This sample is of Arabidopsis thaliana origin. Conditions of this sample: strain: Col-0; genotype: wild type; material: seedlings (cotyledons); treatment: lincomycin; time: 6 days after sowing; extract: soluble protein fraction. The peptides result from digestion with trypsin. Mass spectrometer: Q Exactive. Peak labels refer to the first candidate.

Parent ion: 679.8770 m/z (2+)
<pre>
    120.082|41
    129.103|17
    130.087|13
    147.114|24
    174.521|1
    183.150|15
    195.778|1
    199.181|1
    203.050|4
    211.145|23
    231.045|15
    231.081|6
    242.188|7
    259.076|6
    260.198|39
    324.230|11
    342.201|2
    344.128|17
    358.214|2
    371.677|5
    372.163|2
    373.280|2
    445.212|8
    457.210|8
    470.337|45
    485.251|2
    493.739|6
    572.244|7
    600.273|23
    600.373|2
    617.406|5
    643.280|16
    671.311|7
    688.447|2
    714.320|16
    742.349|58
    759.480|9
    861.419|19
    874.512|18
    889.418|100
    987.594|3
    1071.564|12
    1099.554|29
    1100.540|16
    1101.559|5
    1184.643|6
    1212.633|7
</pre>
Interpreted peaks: y1 +K (147.114) | y2 +L (260.198) | y3 +L (373.280) | y4 +P (470.337) | y5 +F (617.406) | y6 +A (688.447) | y7 +A (759.480) | y8 +D (874.512) | y9 +I (987.594) | b2 +M(ox)E(-h2o) (259.076) | b3 +L (372.163) | b4 +I (485.251) | b5 +D (600.273) | b6 +A (671.311) | b7 +A (742.349) | b8 +F (889.418) | b10 +PL (1099.554) | b11 +L (1212.633) | y1-18 (129.103) | y1-17 (130.087) | y2-18 (242.188) | y5-17 (600.373) | a2 (231.081) | a8 (861.419) | a10 (1071.564) | a11 (1184.643) | int(PL-28) (183.150) | int(PL) (211.145) | int(PLL) (324.230) | int(FPL) (358.214) | imm(F) (120.082)
Top hit: M(ox)E(-h2o)LIDAAFPLLK
How sure: 90%
Other possibilities: nothing close
PTMs: oxidation on M1 and dehydration on E2; Calculated mass: 1357.7316 Da; Explained intensity: 81%; Bond coverage: 10 of 11; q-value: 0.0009; Observed mass: 1357.739 Da; Order not shown by the fragments: M1-E2